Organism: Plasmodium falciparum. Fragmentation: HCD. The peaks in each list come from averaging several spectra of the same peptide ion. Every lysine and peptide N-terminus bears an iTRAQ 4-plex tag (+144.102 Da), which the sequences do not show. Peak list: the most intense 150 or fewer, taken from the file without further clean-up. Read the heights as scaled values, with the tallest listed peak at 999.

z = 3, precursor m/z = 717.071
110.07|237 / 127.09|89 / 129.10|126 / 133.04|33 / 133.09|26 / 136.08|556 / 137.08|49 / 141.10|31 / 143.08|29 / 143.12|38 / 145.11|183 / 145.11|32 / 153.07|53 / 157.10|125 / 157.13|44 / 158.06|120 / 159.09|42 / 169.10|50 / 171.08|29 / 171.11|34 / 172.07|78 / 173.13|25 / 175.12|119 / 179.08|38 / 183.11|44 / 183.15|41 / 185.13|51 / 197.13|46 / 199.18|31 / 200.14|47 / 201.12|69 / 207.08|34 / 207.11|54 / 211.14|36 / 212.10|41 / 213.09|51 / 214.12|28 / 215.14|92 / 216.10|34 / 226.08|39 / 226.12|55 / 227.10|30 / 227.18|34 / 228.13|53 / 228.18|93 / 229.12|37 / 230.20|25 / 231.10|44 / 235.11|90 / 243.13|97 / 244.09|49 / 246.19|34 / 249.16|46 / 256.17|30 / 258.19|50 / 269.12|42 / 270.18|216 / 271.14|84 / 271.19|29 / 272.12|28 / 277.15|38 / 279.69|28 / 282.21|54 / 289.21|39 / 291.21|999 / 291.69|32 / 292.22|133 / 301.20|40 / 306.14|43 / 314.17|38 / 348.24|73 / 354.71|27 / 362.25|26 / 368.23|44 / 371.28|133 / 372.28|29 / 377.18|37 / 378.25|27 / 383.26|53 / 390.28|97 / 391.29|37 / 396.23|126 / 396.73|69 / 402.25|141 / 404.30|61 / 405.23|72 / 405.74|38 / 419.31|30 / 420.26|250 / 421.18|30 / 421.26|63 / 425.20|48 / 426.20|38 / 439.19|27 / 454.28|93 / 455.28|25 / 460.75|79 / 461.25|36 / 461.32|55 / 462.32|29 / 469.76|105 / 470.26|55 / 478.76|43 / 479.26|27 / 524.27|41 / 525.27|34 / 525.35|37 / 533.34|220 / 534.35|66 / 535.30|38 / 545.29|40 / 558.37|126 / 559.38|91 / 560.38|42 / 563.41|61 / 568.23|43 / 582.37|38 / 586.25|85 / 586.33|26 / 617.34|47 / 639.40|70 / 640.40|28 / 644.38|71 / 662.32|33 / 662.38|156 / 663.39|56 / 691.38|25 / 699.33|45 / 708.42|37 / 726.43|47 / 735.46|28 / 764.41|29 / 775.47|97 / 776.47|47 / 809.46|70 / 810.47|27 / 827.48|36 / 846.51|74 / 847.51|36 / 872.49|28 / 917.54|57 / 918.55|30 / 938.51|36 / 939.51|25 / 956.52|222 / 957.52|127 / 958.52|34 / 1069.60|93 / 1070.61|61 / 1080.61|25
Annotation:
ion	m/z
y1 +K	291.21
y2 +E	420.26
y3 +I	533.34
y4 +E	662.38
y5 +L	775.47
y6 +A	846.51
y7 +A	917.54
y8 +Y	1080.61
b1 +I	258.19
b2 +L	371.28
b4 +PG	525.35
b5 +G	582.37
b6 +G	639.40
b7 +S	726.43
b8 +T	827.48
b9 +E	956.52
b10 +I	1069.60
y2-H2O	402.25
y4-H2O	644.38
b7-H2O	708.42
b8-H2O	809.46
b9-H2O	938.51
a1	230.20
int. AA	143.08
int. AL-CO	157.13
int. GGG	172.07
int. LP-CO	183.15
int. AL	185.13
int. YA-CO	207.11
int. LP	211.14
int. PGG	212.10
int. TE-H2O	213.09
int. EI-CO	215.14
int. TE	231.10
int. YA	235.11
int. EI	243.13
int. IY-CO	249.16
int. AAL	256.17
int. PGGG	269.12
int. IY	277.15
int. YAA	306.14
int. ALE	314.17
imm. Y	136.08
tag ion	145.11
imm. Y M+1	137.08
y1 M+1	292.22
b2 M+1	372.28
y2 M+1	421.26
y3 M+1	534.35
b6 M+1	640.40
y4 M+1	663.39
y5 M+1	776.47
b8-H2O M+1	810.47
y6 M+1	847.51
y7 M+1	918.55
b9-H2O M+1	939.51
b9 M+1	957.52
b9 M+2	958.52
b10 M+1	1070.61
Call: ILPGGGSTEIYAALEIEK
Certainty: confident, 99%
Next best: none
Molecular formula: C92[13C]6H161N21[15N]2O30
Calculated monoisotopic mass: 2148.1922 Da
Backbone bonds with an ion: 16 of 17